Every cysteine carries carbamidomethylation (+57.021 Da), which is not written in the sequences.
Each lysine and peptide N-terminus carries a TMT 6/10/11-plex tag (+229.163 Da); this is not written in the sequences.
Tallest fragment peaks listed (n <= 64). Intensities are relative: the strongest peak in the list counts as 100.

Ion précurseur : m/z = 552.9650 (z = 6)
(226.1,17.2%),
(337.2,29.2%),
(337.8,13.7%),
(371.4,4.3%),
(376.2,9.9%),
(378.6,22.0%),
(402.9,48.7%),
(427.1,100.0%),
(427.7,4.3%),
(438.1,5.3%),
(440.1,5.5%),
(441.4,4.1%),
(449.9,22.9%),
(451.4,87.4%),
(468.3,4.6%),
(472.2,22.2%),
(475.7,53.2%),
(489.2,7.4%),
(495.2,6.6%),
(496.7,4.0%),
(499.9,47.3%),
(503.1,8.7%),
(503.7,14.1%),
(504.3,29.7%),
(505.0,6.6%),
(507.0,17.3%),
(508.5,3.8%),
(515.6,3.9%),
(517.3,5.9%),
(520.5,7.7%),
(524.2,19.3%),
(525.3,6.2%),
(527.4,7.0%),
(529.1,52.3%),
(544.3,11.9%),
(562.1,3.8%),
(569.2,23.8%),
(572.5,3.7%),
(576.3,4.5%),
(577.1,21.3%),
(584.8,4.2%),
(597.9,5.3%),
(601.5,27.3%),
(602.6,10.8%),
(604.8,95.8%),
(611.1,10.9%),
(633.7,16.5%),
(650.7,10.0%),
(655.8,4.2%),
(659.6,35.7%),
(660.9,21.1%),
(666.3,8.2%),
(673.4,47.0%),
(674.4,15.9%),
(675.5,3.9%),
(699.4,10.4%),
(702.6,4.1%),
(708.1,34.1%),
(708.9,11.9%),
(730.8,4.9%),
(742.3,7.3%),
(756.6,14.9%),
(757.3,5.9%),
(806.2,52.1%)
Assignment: no reliable match
Precursor neutral mass: 3311.746 Da

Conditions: The sample derives from Homo sapiens. The study asks how the liver proteome and phosphoproteome change when chronic hepatitis C is treated with direct-acting antivirals. Paired liver biopsies from 8 patients, taken before and immediately after treatment, were TMT-labelled and analysed for global proteins and phosphopeptides. Conditions of this sample: material: liver biopsy; clinical group: chronic hepatitis C virus infection; treatment: before and after direct-acting antiviral therapy mixed in TMT plex. What were the spectra measured on? Orbitrap Fusion. Fragments were measured at unit resolution, so match them within 0.5 m/z.